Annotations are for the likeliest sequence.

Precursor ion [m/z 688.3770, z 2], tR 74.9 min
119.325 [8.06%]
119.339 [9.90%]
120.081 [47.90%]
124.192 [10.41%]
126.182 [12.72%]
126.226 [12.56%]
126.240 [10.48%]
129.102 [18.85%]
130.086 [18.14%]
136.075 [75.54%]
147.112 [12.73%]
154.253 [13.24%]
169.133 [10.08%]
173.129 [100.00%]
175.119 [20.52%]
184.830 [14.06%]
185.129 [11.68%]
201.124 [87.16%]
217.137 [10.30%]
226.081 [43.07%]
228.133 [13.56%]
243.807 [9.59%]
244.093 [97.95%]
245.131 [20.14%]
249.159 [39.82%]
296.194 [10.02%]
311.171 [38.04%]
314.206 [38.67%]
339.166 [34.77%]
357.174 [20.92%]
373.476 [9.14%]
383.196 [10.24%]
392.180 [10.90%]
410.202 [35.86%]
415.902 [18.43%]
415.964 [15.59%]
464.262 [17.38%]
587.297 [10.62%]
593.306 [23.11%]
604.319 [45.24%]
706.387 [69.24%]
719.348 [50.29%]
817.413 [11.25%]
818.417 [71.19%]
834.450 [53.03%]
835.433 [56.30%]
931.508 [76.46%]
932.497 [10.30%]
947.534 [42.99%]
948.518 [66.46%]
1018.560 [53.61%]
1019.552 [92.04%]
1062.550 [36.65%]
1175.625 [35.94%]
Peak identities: 175.119 is y1+ | 604.319 is y5+ | 719.348 is y6+ | 818.417 is y7+ | 931.508 is y8+ | 1062.550 is y9+ | 1175.625 is y10+ | 201.124 is b2+ | 314.206 is b3+ | 587.297 is y5-NH3+ | 296.194 is b3-H2O+ | 173.129 is a2+
Call: TVLMLVDQMIGR, probability 99%
Chemical formula: C59H106N16O17S2 | Error: +2.3 ppm | Share of listed intensity explained: 32% | Bond coverage: 7 of 11 | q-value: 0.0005 | Protein: Casein kinase I isoform alpha (CkIalpha, P54367) | Residues: 115-126 | Order not shown by the fragments: T1-V2, Q8-G11

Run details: The sample originates from Drosophila melanogaster. Experimental condition: material: flight muscle. The protein sample was treated with trypsin for digestion. Spectra were acquired by HCD fragmentation; the instrument was Q Exactive HF.